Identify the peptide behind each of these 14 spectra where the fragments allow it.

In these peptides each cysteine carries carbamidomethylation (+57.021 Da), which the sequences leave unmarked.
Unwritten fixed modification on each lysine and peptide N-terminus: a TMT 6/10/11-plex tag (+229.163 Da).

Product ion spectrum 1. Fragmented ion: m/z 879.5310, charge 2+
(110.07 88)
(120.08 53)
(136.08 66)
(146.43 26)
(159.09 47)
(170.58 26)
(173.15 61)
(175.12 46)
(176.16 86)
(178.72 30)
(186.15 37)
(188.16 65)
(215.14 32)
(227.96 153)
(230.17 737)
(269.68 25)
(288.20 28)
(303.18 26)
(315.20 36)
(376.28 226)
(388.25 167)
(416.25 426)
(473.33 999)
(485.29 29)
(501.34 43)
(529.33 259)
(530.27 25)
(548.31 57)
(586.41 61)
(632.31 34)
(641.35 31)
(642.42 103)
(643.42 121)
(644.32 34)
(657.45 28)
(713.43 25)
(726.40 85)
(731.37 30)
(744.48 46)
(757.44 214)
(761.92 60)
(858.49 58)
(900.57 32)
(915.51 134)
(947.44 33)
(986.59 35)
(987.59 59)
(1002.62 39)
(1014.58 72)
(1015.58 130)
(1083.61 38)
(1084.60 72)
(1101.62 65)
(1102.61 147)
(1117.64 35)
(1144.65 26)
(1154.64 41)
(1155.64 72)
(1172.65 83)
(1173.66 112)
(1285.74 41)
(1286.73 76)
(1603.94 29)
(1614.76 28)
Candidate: WIIDTGVSAIPK - 99%
Assignments:
(110.07 88) ?
(120.08 53) ?
(136.08 66) ?
(146.43 26) ?
(159.09 47) imm(W)
(170.58 26) ?
(173.15 61) ?
(175.12 46) ?
(176.16 86) ?
(178.72 30) ?
(186.15 37) ?
(188.16 65) ?
(215.14 32) ?
(227.96 153) ?
(230.17 737) whole tag
(269.68 25) ?
(288.20 28) ?
(303.18 26) ?
(315.20 36) ?
(376.28 226) y1
(388.25 167) a1
(416.25 426) b1
(473.33 999) y2
(485.29 29) ?
(501.34 43) a2
(529.33 259) b2
(530.27 25) ?
(548.31 57) ?
(586.41 61) y3
(632.31 34) ?
(641.35 31) ?
(642.42 103) b3
(643.42 121) ?
(644.32 34) ?
(657.45 28) y4
(713.43 25) ?
(726.40 85) ?
(731.37 30) ?
(744.48 46) y5
(757.44 214) b4
(761.92 60) ?
(858.49 58) b5
(900.57 32) y7
(915.51 134) b6
(947.44 33) ?
(986.59 35) a7
(987.59 59) ?
(1002.62 39) ?
(1014.58 72) b7
(1015.58 130) ?
(1083.61 38) b8-H2O
(1084.60 72) ?
(1101.62 65) b8
(1102.61 147) ?
(1117.64 35) ?
(1144.65 26) ?
(1154.64 41) b9-H2O
(1155.64 72) ?
(1172.65 83) b9
(1173.66 112) b9+i
(1285.74 41) b10
(1286.73 76) ?
(1603.94 29) ?
(1614.76 28) ?

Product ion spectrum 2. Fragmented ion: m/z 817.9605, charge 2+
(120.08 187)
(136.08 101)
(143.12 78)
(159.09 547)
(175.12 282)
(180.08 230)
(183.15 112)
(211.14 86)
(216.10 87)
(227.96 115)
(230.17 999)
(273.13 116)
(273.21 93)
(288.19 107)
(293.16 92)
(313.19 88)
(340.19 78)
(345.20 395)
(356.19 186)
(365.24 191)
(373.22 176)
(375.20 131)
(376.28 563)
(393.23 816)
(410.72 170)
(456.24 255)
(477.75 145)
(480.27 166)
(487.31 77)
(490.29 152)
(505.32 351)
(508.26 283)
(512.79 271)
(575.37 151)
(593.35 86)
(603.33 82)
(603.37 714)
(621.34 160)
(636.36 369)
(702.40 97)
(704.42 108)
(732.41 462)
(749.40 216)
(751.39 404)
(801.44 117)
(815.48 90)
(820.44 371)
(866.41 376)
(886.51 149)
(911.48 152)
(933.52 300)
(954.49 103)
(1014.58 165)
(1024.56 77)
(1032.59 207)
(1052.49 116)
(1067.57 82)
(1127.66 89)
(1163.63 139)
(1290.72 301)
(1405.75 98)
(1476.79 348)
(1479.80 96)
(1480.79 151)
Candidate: DYIQALVMVPTR - 99%
Assignments:
(120.08 187) ?
(136.08 101) imm(Y)
(143.12 78) ?
(159.09 547) ?
(175.12 282) y1
(180.08 230) ?
(183.15 112) ?
(211.14 86) ?
(216.10 87) ?
(227.96 115) ?
(230.17 999) whole tag
(273.13 116) ?
(273.21 93) ?
(288.19 107) ?
(293.16 92) ?
(313.19 88) int IQA
(340.19 78) ?
(345.20 395) b1
(356.19 186) y3-NH3
(365.24 191) ?
(373.22 176) y3
(375.20 131) ?
(376.28 563) ?
(393.23 816) ?
(410.72 170) ?
(456.24 255) ?
(477.75 145) ?
(480.27 166) a2
(487.31 77) ?
(490.29 152) ?
(505.32 351) ?
(508.26 283) b2
(512.79 271) ?
(575.37 151) ?
(593.35 86) a3
(603.33 82) y5
(603.37 714) ?
(621.34 160) b3
(636.36 369) ?
(702.40 97) y6
(704.42 108) ?
(732.41 462) ?
(749.40 216) b4
(751.39 404) ?
(801.44 117) ?
(815.48 90) y7
(820.44 371) b5
(866.41 376) ?
(886.51 149) y8
(911.48 152) ?
(933.52 300) b6
(954.49 103) ?
(1014.58 165) y9
(1024.56 77) ?
(1032.59 207) b7
(1052.49 116) ?
(1067.57 82) ?
(1127.66 89) y10
(1163.63 139) b8
(1290.72 301) y11
(1405.75 98) ?
(1476.79 348) ?
(1479.80 96) ?
(1480.79 151) ?

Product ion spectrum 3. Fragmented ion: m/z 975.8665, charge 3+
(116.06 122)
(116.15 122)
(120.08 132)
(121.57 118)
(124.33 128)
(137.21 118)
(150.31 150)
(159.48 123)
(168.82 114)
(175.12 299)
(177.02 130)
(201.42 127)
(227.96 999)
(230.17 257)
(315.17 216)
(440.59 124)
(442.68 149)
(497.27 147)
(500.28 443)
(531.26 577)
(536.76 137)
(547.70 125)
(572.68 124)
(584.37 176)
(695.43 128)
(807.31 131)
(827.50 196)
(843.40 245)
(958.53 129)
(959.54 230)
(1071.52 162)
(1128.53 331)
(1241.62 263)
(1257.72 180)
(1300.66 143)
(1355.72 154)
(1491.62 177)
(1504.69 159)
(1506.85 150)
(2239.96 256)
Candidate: DGEPSQIDGILNSIVSIMITIPLDR - 90%
Assignments:
(116.06 122) ?
(116.15 122) ?
(120.08 132) ?
(121.57 118) ?
(124.33 128) ?
(137.21 118) ?
(150.31 150) ?
(159.48 123) ?
(168.82 114) ?
(175.12 299) y1
(177.02 130) ?
(201.42 127) ?
(227.96 999) ?
(230.17 257) whole tag
(315.17 216) int LNS
(440.59 124) ?
(442.68 149) ?
(497.27 147) ?
(500.28 443) y4
(531.26 577) b3
(536.76 137) ?
(547.70 125) ?
(572.68 124) ?
(584.37 176) ?
(695.43 128) ?
(807.31 131) ?
(827.50 196) y7
(843.40 245) b6
(958.53 129) y8
(959.54 230) ?
(1071.52 162) b8
(1128.53 331) b9
(1241.62 263) b10
(1257.72 180) y11
(1300.66 143) ?
(1355.72 154) ?
(1491.62 177) ?
(1504.69 159) ?
(1506.85 150) ?
(2239.96 256) ?

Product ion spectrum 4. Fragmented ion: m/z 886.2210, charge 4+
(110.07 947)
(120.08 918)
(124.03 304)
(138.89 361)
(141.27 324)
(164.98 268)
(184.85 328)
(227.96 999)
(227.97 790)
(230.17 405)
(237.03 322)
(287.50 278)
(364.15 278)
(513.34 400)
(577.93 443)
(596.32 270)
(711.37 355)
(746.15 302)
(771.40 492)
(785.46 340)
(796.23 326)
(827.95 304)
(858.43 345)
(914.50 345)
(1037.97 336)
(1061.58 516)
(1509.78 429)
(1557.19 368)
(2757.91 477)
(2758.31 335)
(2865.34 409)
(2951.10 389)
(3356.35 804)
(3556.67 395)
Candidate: DLLVDEFITHELPLSQINEAFDLM[+15.9949]HK - 60%
Assignments:
(110.07 947) imm(H)
(120.08 918) imm(F)
(124.03 304) ?
(138.89 361) ?
(141.27 324) ?
(164.98 268) ?
(184.85 328) ?
(227.96 999) ?
(227.97 790) ?
(230.17 405) whole tag
(237.03 322) ?
(287.50 278) ?
(364.15 278) ?
(513.34 400) y2
(577.93 443) ?
(596.32 270) ?
(711.37 355) ?
(746.15 302) ?
(771.40 492) b11(2+)
(785.46 340) b5
(796.23 326) ?
(827.95 304) b12(2+)
(858.43 345) ?
(914.50 345) b6
(1037.97 336) ?
(1061.58 516) b7
(1509.78 429) ?
(1557.19 368) ?
(2757.91 477) ?
(2758.31 335) ?
(2865.34 409) ?
(2951.10 389) ?
(3356.35 804) ?
(3556.67 395) ?

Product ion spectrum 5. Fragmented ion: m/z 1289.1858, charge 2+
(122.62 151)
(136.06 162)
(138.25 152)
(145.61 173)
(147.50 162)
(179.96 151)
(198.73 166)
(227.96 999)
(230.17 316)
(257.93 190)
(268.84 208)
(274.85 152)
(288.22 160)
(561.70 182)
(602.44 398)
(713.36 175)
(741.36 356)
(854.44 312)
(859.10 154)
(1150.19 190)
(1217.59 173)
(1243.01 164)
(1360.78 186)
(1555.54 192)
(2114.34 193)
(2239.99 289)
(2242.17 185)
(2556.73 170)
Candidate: GFCFITFDSEQVVTDLLK - 60%
Assignments:
(122.62 151) ?
(136.06 162) ?
(138.25 152) ?
(145.61 173) ?
(147.50 162) ?
(179.96 151) ?
(198.73 166) ?
(227.96 999) ?
(230.17 316) whole tag
(257.93 190) ?
(268.84 208) ?
(274.85 152) ?
(288.22 160) ?
(561.70 182) ?
(602.44 398) y3
(713.36 175) a4
(741.36 356) b4
(854.44 312) b5
(859.10 154) ?
(1150.19 190) ?
(1217.59 173) b8
(1243.01 164) ?
(1360.78 186) y10
(1555.54 192) ?
(2114.34 193) ?
(2239.99 289) ?
(2242.17 185) ?
(2556.73 170) ?

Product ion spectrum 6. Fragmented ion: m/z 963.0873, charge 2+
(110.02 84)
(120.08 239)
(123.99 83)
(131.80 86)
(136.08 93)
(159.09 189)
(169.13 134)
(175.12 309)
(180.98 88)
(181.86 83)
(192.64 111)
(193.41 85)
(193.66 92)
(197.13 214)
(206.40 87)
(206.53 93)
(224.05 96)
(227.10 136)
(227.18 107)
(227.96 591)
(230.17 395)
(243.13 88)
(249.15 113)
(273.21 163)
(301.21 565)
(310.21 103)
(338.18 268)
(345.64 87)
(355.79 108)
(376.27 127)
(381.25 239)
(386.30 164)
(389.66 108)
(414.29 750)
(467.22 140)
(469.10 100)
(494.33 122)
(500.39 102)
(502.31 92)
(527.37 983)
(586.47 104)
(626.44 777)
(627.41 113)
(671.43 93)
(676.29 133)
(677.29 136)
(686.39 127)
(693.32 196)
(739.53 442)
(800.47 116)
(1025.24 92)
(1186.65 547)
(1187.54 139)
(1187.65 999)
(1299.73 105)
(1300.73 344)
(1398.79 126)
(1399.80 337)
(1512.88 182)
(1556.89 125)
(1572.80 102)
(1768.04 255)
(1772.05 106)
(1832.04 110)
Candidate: ALIVIPVLAIPEEYR - 99%
Assignments:
(110.02 84) ?
(120.08 239) ?
(123.99 83) ?
(131.80 86) ?
(136.08 93) imm(Y)
(159.09 189) ?
(169.13 134) int PV-CO
(175.12 309) y1
(180.98 88) ?
(181.86 83) ?
(192.64 111) ?
(193.41 85) ?
(193.66 92) ?
(197.13 214) int PV
(206.40 87) ?
(206.53 93) ?
(224.05 96) ?
(227.10 136) int PE
(227.18 107) int LI
(227.96 591) ?
(230.17 395) whole tag
(243.13 88) ?
(249.15 113) ?
(273.21 163) a1
(301.21 565) b1
(310.21 103) int VIP
(338.18 268) y2
(345.64 87) ?
(355.79 108) ?
(376.27 127) ?
(381.25 239) int PVLA
(386.30 164) a2
(389.66 108) ?
(414.29 750) b2
(467.22 140) y3
(469.10 100) ?
(494.33 122) int PVLAI
(500.39 102) ?
(502.31 92) ?
(527.37 983) b3
(586.47 104) ?
(626.44 777) b4
(627.41 113) ?
(671.43 93) ?
(676.29 133) y5-NH3
(677.29 136) ?
(686.39 127) ?
(693.32 196) y5
(739.53 442) b5
(800.47 116) ?
(1025.24 92) ?
(1186.65 547) y10
(1187.54 139) ?
(1187.65 999) ?
(1299.73 105) y11
(1300.73 344) ?
(1398.79 126) y12
(1399.80 337) ?
(1512.88 182) ?
(1556.89 125) ?
(1572.80 102) ?
(1768.04 255) ?
(1772.05 106) ?
(1832.04 110) ?

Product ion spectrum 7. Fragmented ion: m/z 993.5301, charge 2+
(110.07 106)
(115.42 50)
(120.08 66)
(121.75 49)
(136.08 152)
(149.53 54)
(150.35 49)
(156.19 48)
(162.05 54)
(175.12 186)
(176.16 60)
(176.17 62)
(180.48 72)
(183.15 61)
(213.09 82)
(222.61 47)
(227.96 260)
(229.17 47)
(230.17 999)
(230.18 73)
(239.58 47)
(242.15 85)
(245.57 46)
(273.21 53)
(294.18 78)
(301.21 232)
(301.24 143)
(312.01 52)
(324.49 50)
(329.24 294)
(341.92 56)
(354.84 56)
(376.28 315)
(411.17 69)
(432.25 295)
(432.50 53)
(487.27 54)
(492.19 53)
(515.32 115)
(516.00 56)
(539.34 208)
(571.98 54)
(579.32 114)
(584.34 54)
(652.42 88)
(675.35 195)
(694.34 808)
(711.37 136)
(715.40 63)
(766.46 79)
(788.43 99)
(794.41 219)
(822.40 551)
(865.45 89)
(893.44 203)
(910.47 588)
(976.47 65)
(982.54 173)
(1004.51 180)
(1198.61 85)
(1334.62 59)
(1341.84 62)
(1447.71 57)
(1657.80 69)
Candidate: VWCITDSENIYK - 90%
Assignments:
(110.07 106) ?
(115.42 50) ?
(120.08 66) ?
(121.75 49) ?
(136.08 152) imm(Y)
(149.53 54) ?
(150.35 49) ?
(156.19 48) ?
(162.05 54) ?
(175.12 186) ?
(176.16 60) ?
(176.17 62) ?
(180.48 72) ?
(183.15 61) ?
(213.09 82) ?
(222.61 47) ?
(227.96 260) ?
(229.17 47) ?
(230.17 999) whole tag
(230.18 73) ?
(239.58 47) ?
(242.15 85) ?
(245.57 46) ?
(273.21 53) ?
(294.18 78) ?
(301.21 232) ?
(301.24 143) a1
(312.01 52) ?
(324.49 50) ?
(329.24 294) b1
(341.92 56) ?
(354.84 56) ?
(376.28 315) y1
(411.17 69) ?
(432.25 295) ?
(432.50 53) ?
(487.27 54) ?
(492.19 53) ?
(515.32 115) b2
(516.00 56) ?
(539.34 208) y2
(571.98 54) ?
(579.32 114) ?
(584.34 54) ?
(652.42 88) y3
(675.35 195) b3
(694.34 808) ?
(711.37 136) ?
(715.40 63) ?
(766.46 79) y4
(788.43 99) b4
(794.41 219) ?
(822.40 551) ?
(865.45 89) ?
(893.44 203) ?
(910.47 588) ?
(976.47 65) ?
(982.54 173) y6
(1004.51 180) b6
(1198.61 85) y8
(1334.62 59) b9
(1341.84 62) ?
(1447.71 57) b10
(1657.80 69) y11

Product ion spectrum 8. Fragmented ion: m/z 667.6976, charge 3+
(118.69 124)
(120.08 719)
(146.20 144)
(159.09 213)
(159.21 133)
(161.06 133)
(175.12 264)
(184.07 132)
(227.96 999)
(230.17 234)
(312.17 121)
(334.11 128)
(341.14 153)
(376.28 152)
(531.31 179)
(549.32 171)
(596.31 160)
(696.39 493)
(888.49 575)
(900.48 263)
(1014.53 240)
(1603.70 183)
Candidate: FATFFGNVPTFTIPGR - 90%
Assignments:
(118.69 124) ?
(120.08 719) imm(F)
(146.20 144) ?
(159.09 213) ?
(159.21 133) ?
(161.06 133) ?
(175.12 264) y1
(184.07 132) ?
(227.96 999) ?
(230.17 234) whole tag
(312.17 121) y3-NH3
(334.11 128) ?
(341.14 153) ?
(376.28 152) ?
(531.31 179) b3-H2O
(549.32 171) b3
(596.31 160) ?
(696.39 493) b4
(888.49 575) y8
(900.48 263) b6
(1014.53 240) b7
(1603.70 183) ?

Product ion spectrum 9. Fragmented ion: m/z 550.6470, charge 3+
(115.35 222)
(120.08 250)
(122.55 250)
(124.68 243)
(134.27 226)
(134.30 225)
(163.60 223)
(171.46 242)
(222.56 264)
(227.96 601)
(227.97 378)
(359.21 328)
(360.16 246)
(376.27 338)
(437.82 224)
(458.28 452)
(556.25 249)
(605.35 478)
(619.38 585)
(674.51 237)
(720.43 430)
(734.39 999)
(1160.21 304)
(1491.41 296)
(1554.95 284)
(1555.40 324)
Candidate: EVFEVPTGWK - 99%
Assignments:
(115.35 222) ?
(120.08 250) imm(F)
(122.55 250) ?
(124.68 243) ?
(134.27 226) ?
(134.30 225) ?
(163.60 223) ?
(171.46 242) ?
(222.56 264) ?
(227.96 601) ?
(227.97 378) ?
(359.21 328) b1
(360.16 246) ?
(376.27 338) y1
(437.82 224) ?
(458.28 452) b2
(556.25 249) ?
(605.35 478) b3
(619.38 585) y3
(674.51 237) ?
(720.43 430) y4
(734.39 999) b4
(1160.21 304) ?
(1491.41 296) ?
(1554.95 284) ?
(1555.40 324) ?

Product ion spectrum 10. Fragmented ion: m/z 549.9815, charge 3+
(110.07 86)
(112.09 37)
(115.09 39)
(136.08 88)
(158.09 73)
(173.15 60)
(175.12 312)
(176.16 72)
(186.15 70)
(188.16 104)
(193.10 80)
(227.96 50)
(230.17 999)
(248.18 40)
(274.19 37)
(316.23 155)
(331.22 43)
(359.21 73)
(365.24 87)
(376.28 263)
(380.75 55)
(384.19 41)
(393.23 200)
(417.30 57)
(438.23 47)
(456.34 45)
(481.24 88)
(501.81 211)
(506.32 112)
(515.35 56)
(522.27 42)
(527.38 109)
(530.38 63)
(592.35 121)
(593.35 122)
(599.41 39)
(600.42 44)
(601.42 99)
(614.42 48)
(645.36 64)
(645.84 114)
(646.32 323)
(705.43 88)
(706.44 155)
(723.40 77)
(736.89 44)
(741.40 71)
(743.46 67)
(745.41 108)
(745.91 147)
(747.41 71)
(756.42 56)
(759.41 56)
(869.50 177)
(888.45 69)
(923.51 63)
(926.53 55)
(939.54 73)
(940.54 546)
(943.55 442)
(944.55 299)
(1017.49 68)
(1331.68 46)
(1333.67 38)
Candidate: ETADLEEVRK - 99%
Assignments:
(110.07 86) ?
(112.09 37) imm(R-NH3)
(115.09 39) ?
(136.08 88) ?
(158.09 73) ?
(173.15 60) ?
(175.12 312) ?
(176.16 72) ?
(186.15 70) ?
(188.16 104) ?
(193.10 80) ?
(227.96 50) ?
(230.17 999) whole tag
(248.18 40) ?
(274.19 37) ?
(316.23 155) y3(2+)
(331.22 43) a1
(359.21 73) b1
(365.24 87) ?
(376.28 263) y1
(380.75 55) y4(2+)
(384.19 41) ?
(393.23 200) ?
(417.30 57) ?
(438.23 47) ?
(456.34 45) ?
(481.24 88) ?
(501.81 211) y6(2+)
(506.32 112) ?
(515.35 56) y2-NH3
(522.27 42) ?
(527.38 109) ?
(530.38 63) ?
(592.35 121) ?
(593.35 122) ?
(599.41 39) ?
(600.42 44) ?
(601.42 99) ?
(614.42 48) y3-NH3
(645.36 64) y9(2+)
(645.84 114) ?
(646.32 323) b4
(705.43 88) ?
(706.44 155) ?
(723.40 77) ?
(736.89 44) ?
(741.40 71) b5-H2O
(743.46 67) y4-NH3
(745.41 108) ?
(745.91 147) ?
(747.41 71) ?
(756.42 56) ?
(759.41 56) b5
(869.50 177) ?
(888.45 69) b6
(923.51 63) ?
(926.53 55) ?
(939.54 73) ?
(940.54 546) ?
(943.55 442) ?
(944.55 299) ?
(1017.49 68) b7
(1331.68 46) ?
(1333.67 38) ?

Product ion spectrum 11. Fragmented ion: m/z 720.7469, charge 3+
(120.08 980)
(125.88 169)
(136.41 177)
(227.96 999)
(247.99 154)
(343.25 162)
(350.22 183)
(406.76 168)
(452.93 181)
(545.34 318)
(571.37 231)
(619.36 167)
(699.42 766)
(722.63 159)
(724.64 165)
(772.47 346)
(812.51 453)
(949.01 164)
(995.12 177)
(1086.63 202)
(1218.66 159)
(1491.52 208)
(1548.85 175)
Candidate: LVEQLFDSGAVQVAVISR - 90%
Assignments:
(120.08 980) imm(F)
(125.88 169) ?
(136.41 177) ?
(227.96 999) ?
(247.99 154) ?
(343.25 162) b1
(350.22 183) ?
(406.76 168) ?
(452.93 181) ?
(545.34 318) y5
(571.37 231) b3
(619.36 167) ?
(699.42 766) b4
(722.63 159) ?
(724.64 165) ?
(772.47 346) y7
(812.51 453) b5
(949.01 164) ?
(995.12 177) ?
(1086.63 202) y11
(1218.66 159) b9
(1491.52 208) ?
(1548.85 175) ?

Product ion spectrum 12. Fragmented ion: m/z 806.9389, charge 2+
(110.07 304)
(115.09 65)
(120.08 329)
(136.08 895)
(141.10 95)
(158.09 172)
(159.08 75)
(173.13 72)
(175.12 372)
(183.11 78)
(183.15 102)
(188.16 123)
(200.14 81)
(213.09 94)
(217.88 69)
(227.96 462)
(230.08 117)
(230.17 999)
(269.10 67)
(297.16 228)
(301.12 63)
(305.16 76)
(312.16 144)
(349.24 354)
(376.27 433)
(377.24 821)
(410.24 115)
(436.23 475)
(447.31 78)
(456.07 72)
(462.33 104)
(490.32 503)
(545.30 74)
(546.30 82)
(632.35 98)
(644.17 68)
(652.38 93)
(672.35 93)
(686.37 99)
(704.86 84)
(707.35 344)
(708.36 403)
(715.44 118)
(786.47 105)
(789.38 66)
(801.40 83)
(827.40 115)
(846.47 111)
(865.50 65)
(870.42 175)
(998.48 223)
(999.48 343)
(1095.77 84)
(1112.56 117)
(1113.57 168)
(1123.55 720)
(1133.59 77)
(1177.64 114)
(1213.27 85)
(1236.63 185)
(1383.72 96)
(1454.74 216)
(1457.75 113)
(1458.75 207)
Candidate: FLPQALYDNFR - 99%
Assignments:
(110.07 304) ?
(115.09 65) ?
(120.08 329) imm(F)
(136.08 895) imm(Y)
(141.10 95) ?
(158.09 172) y1-NH3
(159.08 75) ?
(173.13 72) ?
(175.12 372) y1
(183.11 78) ?
(183.15 102) ?
(188.16 123) ?
(200.14 81) ?
(213.09 94) ?
(217.88 69) ?
(227.96 462) ?
(230.08 117) int DN
(230.17 999) whole tag
(269.10 67) ?
(297.16 228) int PQA
(301.12 63) ?
(305.16 76) y2-NH3
(312.16 144) ?
(349.24 354) a1
(376.27 433) ?
(377.24 821) b1
(410.24 115) int LPQA
(436.23 475) y3
(447.31 78) ?
(456.07 72) ?
(462.33 104) a2
(490.32 503) b2
(545.30 74) ?
(546.30 82) ?
(632.35 98) ?
(644.17 68) ?
(652.38 93) ?
(672.35 93) ?
(686.37 99) ?
(704.86 84) ?
(707.35 344) ?
(708.36 403) ?
(715.44 118) b4
(786.47 105) b5
(789.38 66) ?
(801.40 83) ?
(827.40 115) y6
(846.47 111) ?
(865.50 65) ?
(870.42 175) ?
(998.48 223) ?
(999.48 343) ?
(1095.77 84) ?
(1112.56 117) ?
(1113.57 168) ?
(1123.55 720) y9
(1133.59 77) ?
(1177.64 114) b8
(1213.27 85) ?
(1236.63 185) y10
(1383.72 96) ?
(1454.74 216) ?
(1457.75 113) ?
(1458.75 207) ?

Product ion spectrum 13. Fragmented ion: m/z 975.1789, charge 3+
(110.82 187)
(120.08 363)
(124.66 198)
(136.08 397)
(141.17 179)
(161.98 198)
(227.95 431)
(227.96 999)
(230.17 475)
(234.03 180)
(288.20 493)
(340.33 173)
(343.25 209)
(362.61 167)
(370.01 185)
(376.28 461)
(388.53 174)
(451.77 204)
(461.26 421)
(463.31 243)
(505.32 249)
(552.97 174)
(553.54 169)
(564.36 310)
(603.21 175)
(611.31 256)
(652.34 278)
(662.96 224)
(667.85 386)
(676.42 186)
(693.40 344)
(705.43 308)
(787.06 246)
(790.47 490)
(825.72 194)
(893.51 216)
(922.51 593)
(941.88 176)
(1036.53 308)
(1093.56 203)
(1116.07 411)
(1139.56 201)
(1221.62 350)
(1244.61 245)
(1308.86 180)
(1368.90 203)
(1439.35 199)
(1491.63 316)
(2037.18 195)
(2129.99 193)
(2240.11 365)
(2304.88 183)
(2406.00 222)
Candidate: YLLGNMDGQLYMLFLGTAETSK - 90%
Assignments:
(110.82 187) ?
(120.08 363) imm(F)
(124.66 198) ?
(136.08 397) imm(Y)
(141.17 179) ?
(161.98 198) ?
(227.95 431) ?
(227.96 999) ?
(230.17 475) whole tag
(234.03 180) ?
(288.20 493) ?
(340.33 173) ?
(343.25 209) ?
(362.61 167) ?
(370.01 185) ?
(376.28 461) y1
(388.53 174) ?
(451.77 204) ?
(461.26 421) ?
(463.31 243) y2
(505.32 249) ?
(552.97 174) ?
(553.54 169) ?
(564.36 310) y3
(603.21 175) ?
(611.31 256) ?
(652.34 278) ?
(662.96 224) ?
(667.85 386) ?
(676.42 186) b4
(693.40 344) y4
(705.43 308) ?
(787.06 246) ?
(790.47 490) b5
(825.72 194) ?
(893.51 216) ?
(922.51 593) y7
(941.88 176) ?
(1036.53 308) b7
(1093.56 203) b8
(1116.07 411) ?
(1139.56 201) ?
(1221.62 350) b9
(1244.61 245) ?
(1308.86 180) ?
(1368.90 203) ?
(1439.35 199) ?
(1491.63 316) ?
(2037.18 195) ?
(2129.99 193) ?
(2240.11 365) ?
(2304.88 183) ?
(2406.00 222) ?

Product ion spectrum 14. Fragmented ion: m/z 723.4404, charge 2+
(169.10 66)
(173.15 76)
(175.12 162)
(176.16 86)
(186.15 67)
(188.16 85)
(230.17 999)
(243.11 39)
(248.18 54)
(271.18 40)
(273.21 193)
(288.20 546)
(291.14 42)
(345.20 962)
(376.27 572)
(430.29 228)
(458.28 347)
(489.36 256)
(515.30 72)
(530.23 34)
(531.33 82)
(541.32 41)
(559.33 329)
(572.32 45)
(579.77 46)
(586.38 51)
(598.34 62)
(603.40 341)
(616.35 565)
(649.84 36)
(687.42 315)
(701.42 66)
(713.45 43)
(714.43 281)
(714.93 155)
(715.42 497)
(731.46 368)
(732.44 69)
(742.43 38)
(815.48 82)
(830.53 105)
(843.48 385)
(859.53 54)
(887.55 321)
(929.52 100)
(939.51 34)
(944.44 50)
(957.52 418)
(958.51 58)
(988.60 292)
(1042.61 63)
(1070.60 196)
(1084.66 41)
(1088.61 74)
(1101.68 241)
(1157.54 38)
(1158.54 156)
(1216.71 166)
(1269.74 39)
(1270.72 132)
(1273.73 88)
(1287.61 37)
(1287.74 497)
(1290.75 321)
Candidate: DLTGVQNLK - 99%
Assignments:
(169.10 66) ?
(173.15 76) ?
(175.12 162) ?
(176.16 86) ?
(186.15 67) ?
(188.16 85) ?
(230.17 999) whole tag
(243.11 39) int QN
(248.18 54) ?
(271.18 40) ?
(273.21 193) ?
(288.20 546) ?
(291.14 42) ?
(345.20 962) b1
(376.27 572) y1
(430.29 228) a2
(458.28 347) b2
(489.36 256) y2
(515.30 72) ?
(530.23 34) ?
(531.33 82) a3
(541.32 41) b3-H2O
(559.33 329) b3
(572.32 45) ?
(579.77 46) ?
(586.38 51) y3-NH3
(598.34 62) b4-H2O
(603.40 341) y3
(616.35 565) b4
(649.84 36) ?
(687.42 315) a5
(701.42 66) ?
(713.45 43) y4-H2O
(714.43 281) p-H2O(2+)
(714.93 155) p-NH3(2+)
(715.42 497) b5
(731.46 368) y4
(732.44 69) ?
(742.43 38) ?
(815.48 82) a6
(830.53 105) y5
(843.48 385) b6
(859.53 54) ?
(887.55 321) y6
(929.52 100) a7
(939.51 34) b7-H2O
(944.44 50) ?
(957.52 418) b7
(958.51 58) ?
(988.60 292) y7
(1042.61 63) a8
(1070.60 196) b8
(1084.66 41) y8-NH3
(1088.61 74) ?
(1101.68 241) y8
(1157.54 38) ?
(1158.54 156) ?
(1216.71 166) ?
(1269.74 39) ?
(1270.72 132) ?
(1273.73 88) ?
(1287.61 37) ?
(1287.74 497) ?
(1290.75 321) ?

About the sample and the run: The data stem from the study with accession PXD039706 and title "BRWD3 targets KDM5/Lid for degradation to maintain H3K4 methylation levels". The sample is from Drosophila melanogaster. Conditions of this sample: material: embryos; time: 18-24 h after egg laying; extract: anti-HA immunoprecipitation; mixed conditions: BRWD3-HA IP and Oregon-R control IP, 3 replicates each. Proteins were cut into peptides with trypsin. MS instrument: Orbitrap Fusion | fragmentation: HCD.